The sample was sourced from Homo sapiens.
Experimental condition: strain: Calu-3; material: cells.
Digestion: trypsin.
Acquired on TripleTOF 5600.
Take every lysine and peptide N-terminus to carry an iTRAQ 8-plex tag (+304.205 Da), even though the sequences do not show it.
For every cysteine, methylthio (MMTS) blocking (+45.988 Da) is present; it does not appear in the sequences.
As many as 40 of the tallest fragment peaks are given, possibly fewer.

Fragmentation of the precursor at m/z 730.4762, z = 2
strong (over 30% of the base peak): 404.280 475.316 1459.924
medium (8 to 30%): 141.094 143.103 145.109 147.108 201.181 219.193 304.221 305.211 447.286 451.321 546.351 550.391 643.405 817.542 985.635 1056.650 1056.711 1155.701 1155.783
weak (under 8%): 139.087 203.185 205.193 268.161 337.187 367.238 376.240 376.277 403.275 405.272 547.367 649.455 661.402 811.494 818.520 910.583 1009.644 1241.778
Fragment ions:
* 451.321 = y(1) +K
* 550.391 = y(2) +V
* 649.455 = y(3) +V
* 817.542 = y(5) +PA
* 985.635 = y(7) +PA
* 404.280 = b(1) +V
* 475.316 = b(2) +A
* 643.405 = b(4) +PA
* 811.494 = b(6) +PA
* 910.583 = b(7) +V
* 1009.644 = b(8) +V
* 337.187 = internal APAP
* 305.211 = cleaved tag
Potential peptides: {"VAPAPAVVK": 0.99}
Modified residues: only the fixed ones; Theoretical neutral mass: 1458.9384 Da; Precursor error: -0.4 ppm; Cleavages seen: 6 of 8; Protein's organism: Homo sapiens; Residues whose order the peaks leave open: P3-A4, P5-A6